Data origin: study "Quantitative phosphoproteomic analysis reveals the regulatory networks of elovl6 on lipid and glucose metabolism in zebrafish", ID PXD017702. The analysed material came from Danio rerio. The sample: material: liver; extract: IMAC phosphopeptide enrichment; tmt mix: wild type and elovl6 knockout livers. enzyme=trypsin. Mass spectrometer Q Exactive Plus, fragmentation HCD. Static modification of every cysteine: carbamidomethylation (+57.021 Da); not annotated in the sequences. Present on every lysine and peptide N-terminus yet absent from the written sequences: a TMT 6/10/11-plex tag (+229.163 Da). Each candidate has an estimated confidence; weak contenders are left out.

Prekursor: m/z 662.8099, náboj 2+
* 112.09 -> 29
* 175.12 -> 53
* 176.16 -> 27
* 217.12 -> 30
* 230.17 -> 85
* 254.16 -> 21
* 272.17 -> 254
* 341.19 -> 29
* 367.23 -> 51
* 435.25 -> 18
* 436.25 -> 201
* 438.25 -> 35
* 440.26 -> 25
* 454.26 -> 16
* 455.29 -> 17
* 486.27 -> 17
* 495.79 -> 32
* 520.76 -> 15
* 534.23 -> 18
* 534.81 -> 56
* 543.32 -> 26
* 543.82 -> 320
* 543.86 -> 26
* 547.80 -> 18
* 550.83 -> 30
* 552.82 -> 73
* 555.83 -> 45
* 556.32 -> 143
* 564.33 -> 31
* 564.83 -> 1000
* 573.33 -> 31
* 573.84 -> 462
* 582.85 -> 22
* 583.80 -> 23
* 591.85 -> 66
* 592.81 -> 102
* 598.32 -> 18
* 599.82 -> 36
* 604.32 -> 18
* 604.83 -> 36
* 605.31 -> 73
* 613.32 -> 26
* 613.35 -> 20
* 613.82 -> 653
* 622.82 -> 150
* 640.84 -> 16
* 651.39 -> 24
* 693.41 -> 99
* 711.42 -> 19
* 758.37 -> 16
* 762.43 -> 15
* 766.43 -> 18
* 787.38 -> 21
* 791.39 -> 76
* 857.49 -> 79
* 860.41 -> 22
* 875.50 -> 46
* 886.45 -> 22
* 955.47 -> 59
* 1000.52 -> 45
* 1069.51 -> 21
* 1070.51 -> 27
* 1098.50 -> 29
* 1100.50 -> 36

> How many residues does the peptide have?
The peptide is 8 residues long.

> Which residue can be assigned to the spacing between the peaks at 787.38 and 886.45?
The gap comes to 99.07. The residue that fits is valine (V), residue mass 99.07.

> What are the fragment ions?
175.12 y1, 272.17 y2, 791.39 y6, 367.23 b1, 534.23 b2, 787.38 b4, 886.45 b5, 254.16 y2-H2O, 341.19 y3-H3PO4, 440.26 y4-H3PO4, 693.41 y6-H3PO4, 860.41 y7-H3PO4, 436.25 b2-H3PO4, 955.47 b6-H3PO4, 613.82 prec-H3PO4 2+, 112.09 imm. R-NH3, 230.17 whole tag

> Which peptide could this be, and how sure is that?
HS[+79.9663]PRVS[+79.9663]PR
Assignment confidence: 0.99